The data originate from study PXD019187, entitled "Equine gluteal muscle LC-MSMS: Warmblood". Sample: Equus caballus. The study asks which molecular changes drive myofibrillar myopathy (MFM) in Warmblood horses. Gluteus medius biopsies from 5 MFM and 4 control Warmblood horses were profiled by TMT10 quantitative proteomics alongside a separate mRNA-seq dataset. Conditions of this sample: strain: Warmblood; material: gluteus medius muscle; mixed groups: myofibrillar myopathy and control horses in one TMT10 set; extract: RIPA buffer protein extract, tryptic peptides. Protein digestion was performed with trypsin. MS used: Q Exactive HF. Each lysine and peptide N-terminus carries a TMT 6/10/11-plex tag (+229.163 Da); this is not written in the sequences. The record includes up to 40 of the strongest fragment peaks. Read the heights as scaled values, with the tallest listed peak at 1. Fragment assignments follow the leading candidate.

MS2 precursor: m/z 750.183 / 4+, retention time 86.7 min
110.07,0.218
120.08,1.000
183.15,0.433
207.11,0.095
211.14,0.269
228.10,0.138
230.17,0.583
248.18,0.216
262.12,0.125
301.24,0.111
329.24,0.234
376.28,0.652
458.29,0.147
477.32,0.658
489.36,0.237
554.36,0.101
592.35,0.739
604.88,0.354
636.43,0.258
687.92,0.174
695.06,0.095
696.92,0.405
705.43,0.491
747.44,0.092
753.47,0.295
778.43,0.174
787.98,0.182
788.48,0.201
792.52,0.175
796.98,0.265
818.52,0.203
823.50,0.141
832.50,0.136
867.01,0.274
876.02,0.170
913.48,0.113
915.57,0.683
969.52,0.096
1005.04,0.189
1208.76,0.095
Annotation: 376.28 = y1; 477.32 = y2; 592.35 = y3; 705.43 = y4; 818.52 = y5; 915.57 = y6; 458.29 = y6 2+; 329.24 = b1; 554.36 = b8 2+; 1208.76 = b9; 604.88 = b9 2+; 696.92 = b11 2+; 753.47 = b12 2+; 796.98 = b13 2+; 832.50 = b14 2+; 876.02 = b15 2+; 687.92 = b11-H2O 2+; 787.98 = b13-H2O 2+; 823.50 = b14-H2O 2+; 867.01 = b15-H2O 2+; 301.24 = a1; 183.15 = internal-PL-CO; 211.14 = internal-PL; 262.12 = internal-FN; 120.08 = immonium F; 230.17 = tag ion; 788.48 = b13-H2O 2+ iso1
Matches:
1. VPLREVLATPSLSASFNAPLLDTK, probability 0.99
Modifications: only the fixed ones
Molecular formula: C131[13C]8H231N31[15N]2O39
Calculated monoisotopic mass: 2996.7316 Da
Bond coverage: 14 of 23
Protein match: Dysferlin (DYSF, A0A9L0R8C2)
Protein positions: 340-363
Neutral mass: 2996.703 Da
Order not fixed by the main ion series: P2-A8, P10-S11, F16-A18